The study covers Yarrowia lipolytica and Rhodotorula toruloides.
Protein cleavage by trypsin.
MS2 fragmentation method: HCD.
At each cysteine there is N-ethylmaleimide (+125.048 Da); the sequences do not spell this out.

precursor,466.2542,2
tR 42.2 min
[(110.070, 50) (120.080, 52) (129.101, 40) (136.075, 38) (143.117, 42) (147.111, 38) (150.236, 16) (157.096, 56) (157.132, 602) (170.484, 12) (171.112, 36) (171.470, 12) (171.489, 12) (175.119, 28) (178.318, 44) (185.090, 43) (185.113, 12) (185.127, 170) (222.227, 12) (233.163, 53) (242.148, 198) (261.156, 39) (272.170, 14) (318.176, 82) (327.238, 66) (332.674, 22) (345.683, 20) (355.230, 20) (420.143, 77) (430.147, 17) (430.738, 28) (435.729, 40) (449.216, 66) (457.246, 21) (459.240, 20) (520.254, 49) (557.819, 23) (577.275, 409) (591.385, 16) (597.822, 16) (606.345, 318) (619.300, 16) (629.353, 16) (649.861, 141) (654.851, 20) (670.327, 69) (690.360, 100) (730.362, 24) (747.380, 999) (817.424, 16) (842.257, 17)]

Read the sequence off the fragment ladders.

Taking the precursor at m/z 466.2542 with its charge of 2+, we get a neutral mass of 930.494 Da.

Stepping through the y ions from the C-terminus, beginning from water plus a proton (19.018):
y1 147.111: +128.093 = K
y2 261.156: +114.045 = N
y3 318.176: +57.020 = G
y4 449.216: +131.040 = M
y5 520.254: +71.038 = A
y6 577.275: +57.021 = G
y7 690.360: +113.085 = L/I
y8 747.380: +57.020 = G
The last y ion falls 184.12 short of MH+, which corresponds to tentatively A + L/I, order unknown

b series, reading in from the N-terminus, initial value a proton (1.007):
b2 185.127: +184.120 = tentatively A + L/I, order unknown
b3 242.148: +57.021 = G
b4 355.230: +113.082 = L/I

Partial sequence: <184.120>GLGAMGNK. Any L could be I.

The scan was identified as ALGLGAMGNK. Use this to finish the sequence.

- AL: calculated 184.121, observed 184.120
Total: 930.496 Da calculated, 930.494 Da from the precursor.

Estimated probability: 0.99
Explained peaks:
mz,ion
129.101,y1-H2O
143.117,int(LG-CO)
147.111,y1
157.132,a2
171.112,int(LG)
185.127,b2
242.148,b3
261.156,y2
318.176,y3
327.238,a4
345.683,y7++
355.230,b4
430.738,y9++
449.216,y4
457.246,p-H2O++
520.254,y5
577.275,y6
690.360,y7
730.362,y8-NH3
747.380,y8